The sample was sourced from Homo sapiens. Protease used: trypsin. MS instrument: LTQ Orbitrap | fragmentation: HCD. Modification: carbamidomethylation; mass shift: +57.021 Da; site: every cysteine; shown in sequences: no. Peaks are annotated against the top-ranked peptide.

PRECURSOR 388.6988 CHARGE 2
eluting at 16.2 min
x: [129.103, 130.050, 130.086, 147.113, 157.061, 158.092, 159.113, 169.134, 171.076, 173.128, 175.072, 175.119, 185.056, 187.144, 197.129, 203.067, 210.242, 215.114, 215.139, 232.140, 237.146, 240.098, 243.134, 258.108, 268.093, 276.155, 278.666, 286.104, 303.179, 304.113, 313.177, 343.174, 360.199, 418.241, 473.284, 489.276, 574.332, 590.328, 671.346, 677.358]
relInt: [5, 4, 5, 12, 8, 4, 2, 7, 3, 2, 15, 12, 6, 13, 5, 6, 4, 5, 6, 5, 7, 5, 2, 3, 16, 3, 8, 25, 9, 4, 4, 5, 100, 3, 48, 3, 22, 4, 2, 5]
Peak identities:
| m/z | ion |
|---|---|
| 158.092 | y1-NH3 |
| 175.072 | a2 |
| 175.119 | y1 |
| 185.056 | b2-H2O |
| 187.144 | int TL-CO |
| 197.129 | int TL-H2O |
| 203.067 | b2 |
| 215.114 | y2-NH3 |
| 215.139 | int TL |
| 232.140 | y2 |
| 237.146 | y5²⁺ |
| 278.666 | y6-H2O²⁺ |
| 286.104 | b3-H2O |
| 303.179 | y3 |
| 304.113 | b3 |
| 343.174 | y4-NH3 |
| 360.199 | y4 |
| 473.284 | y5 |
| 574.332 | y6 |
Putative peptide: DSTLGAGR
Confidence: 0.99
Runners-up: n/a
Molecular formula: C30H53N11O13
Monoisotopic mass: 775.3824 Da
Error: +0.8 ppm
Bonds covered: 6 of 7
Protein match: RNA-binding protein NOB1 (NOB1, Q9ULX3)
Position in protein: 389-396
Taxon: Homo sapiens
Measured neutral mass: 775.383 Da